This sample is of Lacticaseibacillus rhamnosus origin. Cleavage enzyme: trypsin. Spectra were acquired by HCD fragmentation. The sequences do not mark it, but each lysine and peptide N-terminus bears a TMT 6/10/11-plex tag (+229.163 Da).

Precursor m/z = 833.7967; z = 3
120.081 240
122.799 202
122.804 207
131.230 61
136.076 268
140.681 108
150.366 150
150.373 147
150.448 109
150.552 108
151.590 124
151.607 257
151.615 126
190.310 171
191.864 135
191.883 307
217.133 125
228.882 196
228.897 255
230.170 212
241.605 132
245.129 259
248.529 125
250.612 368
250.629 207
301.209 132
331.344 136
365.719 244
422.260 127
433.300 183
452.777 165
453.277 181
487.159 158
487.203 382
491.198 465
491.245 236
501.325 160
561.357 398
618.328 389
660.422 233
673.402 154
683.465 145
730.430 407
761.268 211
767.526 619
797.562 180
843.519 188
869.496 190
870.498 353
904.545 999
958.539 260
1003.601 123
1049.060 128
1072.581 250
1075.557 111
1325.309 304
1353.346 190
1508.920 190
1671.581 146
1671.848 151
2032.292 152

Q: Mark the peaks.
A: 433.300 y2; 561.357 y3; 660.422 y4; 904.545 y6; 452.777 y6++; 1003.601 y7; 501.325 b3; 673.402 b5; 730.430 b6; 843.519 b7; 958.539 b8; 1072.581 b9; 120.081 immonium F; 136.076 immonium Y; 230.170 cleaved tag; 453.277 y6++ 13C

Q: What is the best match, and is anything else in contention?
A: TAVTAGLDNYFNVPFVQGK
Match confidence: near certain